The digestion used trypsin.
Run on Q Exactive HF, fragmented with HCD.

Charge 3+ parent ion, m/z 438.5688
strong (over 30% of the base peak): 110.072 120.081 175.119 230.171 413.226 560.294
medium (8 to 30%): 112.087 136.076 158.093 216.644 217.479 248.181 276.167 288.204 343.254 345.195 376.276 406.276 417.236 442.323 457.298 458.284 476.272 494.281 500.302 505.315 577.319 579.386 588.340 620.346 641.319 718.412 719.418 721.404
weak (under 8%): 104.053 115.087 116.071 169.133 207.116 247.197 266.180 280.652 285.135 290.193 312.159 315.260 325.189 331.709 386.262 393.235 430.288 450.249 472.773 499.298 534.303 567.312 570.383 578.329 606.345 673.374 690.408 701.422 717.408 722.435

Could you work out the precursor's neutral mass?
From (m/z − 1.00728) × 3 we get 1312.685 Da.

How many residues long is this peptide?
Its length is 8 residues.

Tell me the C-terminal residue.
R = arginine.

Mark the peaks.
175.119: y1 +R | 276.167: y2 +T | 413.226: y3 +H | 207.116: y3²⁺ | 560.294: y4 +F | 280.652: y4²⁺ | 673.374: y5 +I | 393.235: b1 +(+229.16)-Y | 494.281: b2 +T | 641.319: b3 +M(+15.99) | 158.093: y1-NH3 | 476.272: b2-H2O | 577.319: b3-CH4SO | 690.408: b4-CH4SO | 417.236: precursor-CH4SO³⁺ | 285.135: FH internal | 104.053: Imm-M | 110.072: Imm-H | 112.087: Imm-R-NH3 | 120.081: Imm-F | 136.076: Imm-Y | 230.171: intact tag

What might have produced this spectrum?
(+229.16)-YTM(+15.99)IFHTR (0.99)